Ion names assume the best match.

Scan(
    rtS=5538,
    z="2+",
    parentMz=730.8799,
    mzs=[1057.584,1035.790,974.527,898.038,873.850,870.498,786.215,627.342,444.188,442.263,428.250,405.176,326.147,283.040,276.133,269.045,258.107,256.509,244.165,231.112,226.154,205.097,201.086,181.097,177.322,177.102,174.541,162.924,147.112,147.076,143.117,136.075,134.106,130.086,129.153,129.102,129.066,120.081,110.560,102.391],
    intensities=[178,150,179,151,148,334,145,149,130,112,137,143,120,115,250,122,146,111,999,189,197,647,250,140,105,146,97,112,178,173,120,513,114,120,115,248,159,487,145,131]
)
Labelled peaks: 147.112 (y1 +K); 244.165 (y2 +P); 870.498 (y8); 205.097 (b2 +FG); 276.133 (b3 +A); 405.176 (b4 +E); 129.102 (y1-H2O); 130.086 (y1-NH3); 226.154 (y2-H2O); 177.102 (a2); 129.066 (internal GA); 201.086 (internal AE); 258.107 (internal GAE); 428.250 (internal NTIV); 444.188 (internal GAEW); 120.081 (imm. F)
Assignment: FGAEWAQNTIVPK
How sure: almost certain, 99%
PTMs: none
Explained intensity: 56%
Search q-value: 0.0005
Source protein: Protein phosphatase 2, regulatory subunit A, beta b (PPP2R1B, A0A671WF64)
Protein positions: 520-532
Organism: Sparus aurata
Measured neutral mass: 1459.745 Da

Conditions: Sample source (organism): Sparus aurata. The sample: material: liver; trial: hypoxia; time: 48 h. Protein digestion was performed with trypsin. The mass spectrometer was Q Exactive.